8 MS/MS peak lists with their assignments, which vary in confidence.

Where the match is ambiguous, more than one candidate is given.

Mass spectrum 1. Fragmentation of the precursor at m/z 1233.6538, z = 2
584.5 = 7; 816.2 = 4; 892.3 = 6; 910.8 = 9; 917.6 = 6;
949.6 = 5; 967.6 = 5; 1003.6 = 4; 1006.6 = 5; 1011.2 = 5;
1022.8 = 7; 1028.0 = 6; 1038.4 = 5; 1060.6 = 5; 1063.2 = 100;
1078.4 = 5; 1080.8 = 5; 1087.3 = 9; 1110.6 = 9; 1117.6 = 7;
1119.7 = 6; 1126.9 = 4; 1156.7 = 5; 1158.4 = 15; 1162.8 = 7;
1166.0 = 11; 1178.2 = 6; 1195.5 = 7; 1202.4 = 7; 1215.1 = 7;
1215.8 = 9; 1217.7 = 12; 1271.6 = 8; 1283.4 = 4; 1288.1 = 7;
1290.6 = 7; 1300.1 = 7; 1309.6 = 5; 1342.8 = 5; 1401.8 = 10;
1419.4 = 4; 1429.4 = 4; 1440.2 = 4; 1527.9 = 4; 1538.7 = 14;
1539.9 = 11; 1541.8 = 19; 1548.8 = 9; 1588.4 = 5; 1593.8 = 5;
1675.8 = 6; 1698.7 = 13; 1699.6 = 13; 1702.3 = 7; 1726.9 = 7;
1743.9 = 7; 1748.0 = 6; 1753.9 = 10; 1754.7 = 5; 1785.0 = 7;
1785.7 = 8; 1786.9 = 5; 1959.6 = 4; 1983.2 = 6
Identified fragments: y8 (1011.2), y9 (1158.4), y10 (1271.6), y13 (1538.7), y14 (1698.7), y15 (1785.7), y18++ (1063.2), y19++ (1119.7), b11 (1195.5), y7-H2O (892.3), y19-H2O++ (1110.6), b12-H2O (1290.6), y14 isotope (1699.6), y15 isotope (1786.9)
Likeliest peptide: EVIPELSC(cam)PVALFTYYNPILK (99%)
Chemical formula: C117H180N24O32S
Error: +0.6 ppm
Order taken from the database: E1-V2, P4-L6, P9-A11, T14-K21

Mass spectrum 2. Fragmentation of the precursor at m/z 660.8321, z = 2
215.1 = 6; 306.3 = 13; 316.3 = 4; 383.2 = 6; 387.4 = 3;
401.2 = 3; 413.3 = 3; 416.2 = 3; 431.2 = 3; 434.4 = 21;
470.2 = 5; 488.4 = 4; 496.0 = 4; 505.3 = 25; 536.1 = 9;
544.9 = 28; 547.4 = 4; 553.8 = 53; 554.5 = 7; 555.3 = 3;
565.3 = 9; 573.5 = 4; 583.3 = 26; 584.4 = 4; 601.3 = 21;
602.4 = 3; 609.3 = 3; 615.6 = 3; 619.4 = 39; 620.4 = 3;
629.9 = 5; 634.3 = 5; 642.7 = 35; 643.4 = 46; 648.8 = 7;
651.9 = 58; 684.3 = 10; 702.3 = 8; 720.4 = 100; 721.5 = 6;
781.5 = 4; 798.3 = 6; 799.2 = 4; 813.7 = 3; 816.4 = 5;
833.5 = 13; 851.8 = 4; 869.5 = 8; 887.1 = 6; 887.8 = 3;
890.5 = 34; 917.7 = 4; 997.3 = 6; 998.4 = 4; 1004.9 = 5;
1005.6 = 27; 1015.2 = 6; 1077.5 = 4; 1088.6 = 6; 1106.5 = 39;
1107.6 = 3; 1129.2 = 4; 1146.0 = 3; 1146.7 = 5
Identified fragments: y2 (306.3), y3 (434.4), y4 (505.3), y5 (619.4), y6 (720.4), y7 (833.5), y8 (890.5), y9 (1005.6), y10 (1106.5), y10++ (553.8), b2 (215.1), b3 (316.3), b4 (431.2), b11 (1146.7), y3-H2O (416.2), y10-H2O (1088.6), y10-H2O++ (544.9), b4-H2O (413.3), b5-H2O (470.2), b6-H2O (583.3), b7-H2O (684.3), b8-H2O (798.3), b9-H2O (869.5), b6 or y5-H2O (601.3), b7 or y6-H2O (702.3), parent-H2O++ (651.9), b6-H2O isotope (584.4), y5 isotope (620.4), y6 isotope (721.5), y10 isotope (1107.6)
Likeliest peptide: TLTDGLTNAQMR (99%)
Chemical formula: C53H93N17O20S
Error: -0.5 ppm
Order taken from the database: T1-L2

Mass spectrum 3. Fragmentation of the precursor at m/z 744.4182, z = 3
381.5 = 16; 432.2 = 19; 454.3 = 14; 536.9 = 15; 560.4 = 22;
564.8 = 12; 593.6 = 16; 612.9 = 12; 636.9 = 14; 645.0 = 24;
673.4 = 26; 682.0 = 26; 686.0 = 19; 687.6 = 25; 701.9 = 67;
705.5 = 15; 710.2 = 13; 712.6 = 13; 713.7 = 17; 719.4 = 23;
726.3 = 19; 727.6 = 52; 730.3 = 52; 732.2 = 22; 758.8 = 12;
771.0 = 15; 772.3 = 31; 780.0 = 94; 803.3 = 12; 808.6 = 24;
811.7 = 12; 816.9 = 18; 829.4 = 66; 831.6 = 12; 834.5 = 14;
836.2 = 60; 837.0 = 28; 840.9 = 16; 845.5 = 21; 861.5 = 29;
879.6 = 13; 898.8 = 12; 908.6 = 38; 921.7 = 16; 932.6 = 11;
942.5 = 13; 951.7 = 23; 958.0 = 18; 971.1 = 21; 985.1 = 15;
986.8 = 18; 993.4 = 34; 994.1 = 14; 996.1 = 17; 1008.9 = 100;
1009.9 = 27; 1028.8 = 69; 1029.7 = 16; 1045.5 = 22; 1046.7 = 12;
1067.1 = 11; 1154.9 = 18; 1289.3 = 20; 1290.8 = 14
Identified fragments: y4 (432.2), y5 (560.4), y6 (673.4), y7 (772.3), y8 (829.4), y9 (942.5), y14++ (712.6), b15++ (701.9), b16++ (730.3), b17++ (780.0), b20++ (958.0), b21++ (993.4), b22++ (1028.8), b9 or y16-H2O++ (808.6)
Likeliest peptide: VAAPTTGPIPAAELLGVIQDAAR (90%)
Chemical formula: C99H167N27O31
Error: +0.3 ppm
Order taken from the database: V1-I9, P10-L14

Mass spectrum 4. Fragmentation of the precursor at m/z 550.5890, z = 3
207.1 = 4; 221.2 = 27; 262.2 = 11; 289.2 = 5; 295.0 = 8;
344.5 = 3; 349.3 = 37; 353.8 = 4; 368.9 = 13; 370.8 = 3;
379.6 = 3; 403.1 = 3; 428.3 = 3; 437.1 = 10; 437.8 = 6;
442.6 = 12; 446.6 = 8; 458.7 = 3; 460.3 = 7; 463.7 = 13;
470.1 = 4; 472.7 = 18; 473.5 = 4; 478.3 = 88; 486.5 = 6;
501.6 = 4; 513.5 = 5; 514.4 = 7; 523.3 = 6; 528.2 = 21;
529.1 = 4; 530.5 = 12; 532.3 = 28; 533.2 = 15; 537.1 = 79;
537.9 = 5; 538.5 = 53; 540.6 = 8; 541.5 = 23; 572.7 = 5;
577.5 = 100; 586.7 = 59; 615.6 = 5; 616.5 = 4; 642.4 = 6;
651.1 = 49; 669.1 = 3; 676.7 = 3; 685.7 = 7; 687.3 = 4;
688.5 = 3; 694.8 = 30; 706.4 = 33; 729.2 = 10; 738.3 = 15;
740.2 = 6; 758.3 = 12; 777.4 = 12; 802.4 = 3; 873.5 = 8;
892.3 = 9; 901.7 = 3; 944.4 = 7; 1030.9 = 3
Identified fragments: y5 (577.5), y9++ (472.7), y13++ (651.1), y14++ (694.8), b3 (262.2), b4 (349.3), b6 (523.3), b12++ (537.1), b12-H2O++ (528.2), y15++ or b16++ (738.3)
Likeliest peptide: SSSSSSSPPVAVDGETR (45%); or SSSSAVVSAM(ox)GGHGWGR at M+1 (10%)
The evidence is split between these peptides.

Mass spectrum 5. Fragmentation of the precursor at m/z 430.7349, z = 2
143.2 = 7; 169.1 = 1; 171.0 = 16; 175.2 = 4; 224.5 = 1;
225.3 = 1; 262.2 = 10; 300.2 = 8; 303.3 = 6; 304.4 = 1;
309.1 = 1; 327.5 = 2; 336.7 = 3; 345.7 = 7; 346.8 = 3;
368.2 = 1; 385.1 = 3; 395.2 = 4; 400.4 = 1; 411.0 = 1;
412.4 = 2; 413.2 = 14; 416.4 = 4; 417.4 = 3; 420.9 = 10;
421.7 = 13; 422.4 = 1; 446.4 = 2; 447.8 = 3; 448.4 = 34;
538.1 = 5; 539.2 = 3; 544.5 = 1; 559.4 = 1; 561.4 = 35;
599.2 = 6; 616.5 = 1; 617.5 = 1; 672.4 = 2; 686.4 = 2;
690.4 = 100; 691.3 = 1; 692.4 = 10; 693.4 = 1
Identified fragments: y1 (175.2), y2 (262.2), y3 (448.4), y4 (561.4), y5 (690.4), y5++ (345.7), b2 (171.0), b3 (300.2), b4 (413.2), b5 (599.2), y5-H2O (672.4), a2 (143.2), parent-H2O++ (421.7), y5 isotope (691.3)
Likeliest peptide: AVEIWSR (99%)
Chemical formula: C39H61N11O11
Error: +0.1 ppm
Order taken from the database: A1-V2

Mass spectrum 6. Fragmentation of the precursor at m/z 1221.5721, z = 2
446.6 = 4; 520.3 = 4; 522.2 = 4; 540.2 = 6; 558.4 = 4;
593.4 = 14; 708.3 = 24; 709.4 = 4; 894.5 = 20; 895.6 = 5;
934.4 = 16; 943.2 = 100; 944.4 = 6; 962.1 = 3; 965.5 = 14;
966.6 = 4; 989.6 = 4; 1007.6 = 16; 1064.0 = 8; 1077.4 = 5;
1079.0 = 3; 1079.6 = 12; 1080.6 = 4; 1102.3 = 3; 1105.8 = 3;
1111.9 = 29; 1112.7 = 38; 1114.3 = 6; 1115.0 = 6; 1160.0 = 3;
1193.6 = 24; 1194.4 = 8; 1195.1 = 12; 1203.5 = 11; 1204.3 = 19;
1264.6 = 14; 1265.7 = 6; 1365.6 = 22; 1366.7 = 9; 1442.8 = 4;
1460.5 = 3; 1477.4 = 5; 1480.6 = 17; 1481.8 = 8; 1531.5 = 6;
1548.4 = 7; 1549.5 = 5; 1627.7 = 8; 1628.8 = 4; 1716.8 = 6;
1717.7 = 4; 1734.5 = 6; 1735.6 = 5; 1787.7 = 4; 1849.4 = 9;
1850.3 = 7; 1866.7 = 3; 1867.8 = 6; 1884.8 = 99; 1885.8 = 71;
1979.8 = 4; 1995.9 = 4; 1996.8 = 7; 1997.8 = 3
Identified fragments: y5 (593.4), y6 (708.3), y8 (965.5), y9 (1079.6), y10 (1193.6), y11 (1264.6), y12 (1365.6), y13 (1480.6), y14 (1627.7), y15 (1787.7), y16 (1884.8), y16++ (943.2), y17++ (1007.6), y18++ (1064.0), b5 (558.4), b9 (1077.4), y16-H2O (1866.7), y16-NH3 (1867.8), y17-H2O (1995.9), b5-H2O (540.2), b15-H2O (1716.8), b17-NH3 (1979.8), a8 (934.4), y7 or y15++ (894.5), y6 isotope (709.4), y8 isotope (966.6), y9 isotope (1080.6), y11 isotope (1265.7), y12 isotope (1366.7), y13 isotope (1481.8), y14 isotope (1628.8), y16 isotope (1885.8)
Likeliest peptide: LTTIEPC(cam)FDTANNAWDFAVTR (99%)
Chemical formula: C108H160N28O35S
Error: -1.0 ppm
Order taken from the database: L1-T3, A14-W15, F17-R21

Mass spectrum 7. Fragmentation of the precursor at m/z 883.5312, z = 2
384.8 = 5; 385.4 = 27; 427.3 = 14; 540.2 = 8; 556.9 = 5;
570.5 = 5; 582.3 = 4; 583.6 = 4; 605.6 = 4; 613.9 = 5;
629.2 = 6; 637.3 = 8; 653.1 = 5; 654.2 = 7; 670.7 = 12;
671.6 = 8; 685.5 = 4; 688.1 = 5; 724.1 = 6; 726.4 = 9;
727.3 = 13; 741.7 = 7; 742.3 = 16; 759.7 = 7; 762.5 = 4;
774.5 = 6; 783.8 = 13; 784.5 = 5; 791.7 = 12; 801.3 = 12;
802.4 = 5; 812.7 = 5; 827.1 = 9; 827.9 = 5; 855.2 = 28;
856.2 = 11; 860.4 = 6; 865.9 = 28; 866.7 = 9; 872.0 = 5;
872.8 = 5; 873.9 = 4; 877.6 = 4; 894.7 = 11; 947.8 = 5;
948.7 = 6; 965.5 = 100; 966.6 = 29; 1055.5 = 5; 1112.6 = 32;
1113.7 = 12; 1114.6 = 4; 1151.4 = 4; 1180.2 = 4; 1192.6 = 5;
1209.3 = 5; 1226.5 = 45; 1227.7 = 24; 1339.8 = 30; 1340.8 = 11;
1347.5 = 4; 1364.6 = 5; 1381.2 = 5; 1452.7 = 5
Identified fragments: y3 (385.4), y8 (894.7), y9 (965.5), y10 (1112.6), y10++ (556.9), y11 (1226.5), y11++ (613.9), y12 (1339.8), y12++ (670.7), y13 (1452.7), y13++ (727.3), y14++ (791.7), b4 (427.3), b5 (540.2), b6 (654.2), b7 (801.3), b6-NH3 (637.3), b7-NH3 (784.5), b8-NH3 (855.2), b13-NH3 (1364.6), b7 isotope (802.4), b8-NH3 isotope (856.2), y9 isotope (966.6), y10 isotope (1113.7), y11 isotope (1227.7), y12 isotope (1340.8)
Likeliest peptide: ALELLNFAPLNGKPIR (99%)
Chemical formula: C82H136N22O21
Error: +12.9 ppm
Order taken from the database: A1-L2, P9-K13, P14-R16

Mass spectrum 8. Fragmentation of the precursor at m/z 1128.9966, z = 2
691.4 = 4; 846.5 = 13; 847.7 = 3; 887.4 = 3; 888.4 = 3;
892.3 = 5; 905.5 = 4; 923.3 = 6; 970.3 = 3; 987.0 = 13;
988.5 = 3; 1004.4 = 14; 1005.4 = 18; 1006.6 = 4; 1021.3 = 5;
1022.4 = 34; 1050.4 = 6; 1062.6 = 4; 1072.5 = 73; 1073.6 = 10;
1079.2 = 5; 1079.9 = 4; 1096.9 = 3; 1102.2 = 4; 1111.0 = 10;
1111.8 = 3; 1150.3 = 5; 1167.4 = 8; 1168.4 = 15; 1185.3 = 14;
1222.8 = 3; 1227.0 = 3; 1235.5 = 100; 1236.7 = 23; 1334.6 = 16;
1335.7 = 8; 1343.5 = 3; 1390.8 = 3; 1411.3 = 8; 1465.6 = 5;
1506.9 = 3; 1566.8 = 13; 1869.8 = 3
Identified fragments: y8 (1072.5), y9 (1235.5), y10 (1334.6), y11 (1465.6), y12 (1566.8), y16++ (1021.3), b6 (691.4), b8 (923.3), b9 (1022.4), b10 (1185.3), b8-H2O (905.5), b9-H2O (1004.4), b9-NH3 (1005.4), b10-H2O (1167.4), b10-NH3 (1168.4), y8 isotope (1073.6), y9 isotope (1236.7), y10 isotope (1335.7)
Likeliest peptide: TNNFDVTMVYPEPWC(cam)MPR (90%)
Chemical formula: C100H145N25O29S3
Error: -0.7 ppm
Order taken from the database: T1-N2, N3-V6, P11-R18

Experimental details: This one is from Oryza sativa. Shotgun proteogenomics of undifferentiated cultured rice cells to build a proteome database that maps peptides to the rice genome and finds novel gene features. Tryptic digests were analysed unfractionated or after strong cation exchange or isoelectric focusing fractionation. Tryptic digests of cultured rice cell proteins, optionally fractionated by SCX or IEF; nanoLC-MS/MS on an LTQ Orbitrap hybrid ion trap-orbitrap. The protein sample was treated with trypsin for digestion. Note that the instrument was LTQ Orbitrap. Fragment m/z values are accurate only to about 0.5.